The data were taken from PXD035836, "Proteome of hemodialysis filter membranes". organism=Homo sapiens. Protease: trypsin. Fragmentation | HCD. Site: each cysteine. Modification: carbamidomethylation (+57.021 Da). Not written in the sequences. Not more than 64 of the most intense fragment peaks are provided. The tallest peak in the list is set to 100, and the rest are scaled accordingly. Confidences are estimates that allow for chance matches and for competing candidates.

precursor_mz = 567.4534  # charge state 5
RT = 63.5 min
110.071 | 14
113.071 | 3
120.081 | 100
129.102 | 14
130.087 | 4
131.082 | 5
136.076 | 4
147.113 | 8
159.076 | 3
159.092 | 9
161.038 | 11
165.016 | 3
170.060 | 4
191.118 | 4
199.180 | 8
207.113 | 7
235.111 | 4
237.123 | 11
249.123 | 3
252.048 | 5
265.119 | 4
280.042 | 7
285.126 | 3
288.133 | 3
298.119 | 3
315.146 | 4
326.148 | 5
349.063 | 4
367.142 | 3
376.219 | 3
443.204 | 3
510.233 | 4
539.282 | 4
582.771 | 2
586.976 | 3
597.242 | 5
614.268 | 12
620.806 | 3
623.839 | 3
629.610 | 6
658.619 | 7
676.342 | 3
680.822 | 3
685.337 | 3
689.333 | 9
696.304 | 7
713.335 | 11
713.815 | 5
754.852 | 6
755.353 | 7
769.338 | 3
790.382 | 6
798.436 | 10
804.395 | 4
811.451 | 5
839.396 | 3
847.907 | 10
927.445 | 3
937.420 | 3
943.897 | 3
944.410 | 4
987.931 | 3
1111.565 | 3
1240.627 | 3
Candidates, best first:
* WQQGNVFSCSVM[+15.9949]H[+15.9949]EALHNHYTQK: 0.40
Measured neutral mass: 2832.231 Da
Fragment assignments: 110.071 is immonium H; 120.081 is immonium F; 129.102 is y1-18; 130.087 is y1-17; 136.076 is immonium Y; 147.113 is y1; 159.092 is immonium W; 237.123 is int. YT-28; 265.119 is int. YT; 298.119 is b2-17; 315.146 is b2; 376.219 is y3; 443.204 is b3; 539.282 is y4; 597.242 is b5-17; 614.268 is b5; 620.806 is y10^2; 629.610 is y15^3; 658.619 is y16^3; 676.342 is y5; 685.337 is a6; 696.304 is b6-17; 713.335 is b6; 790.382 is y6; 927.445 is y7; 1111.565 is y9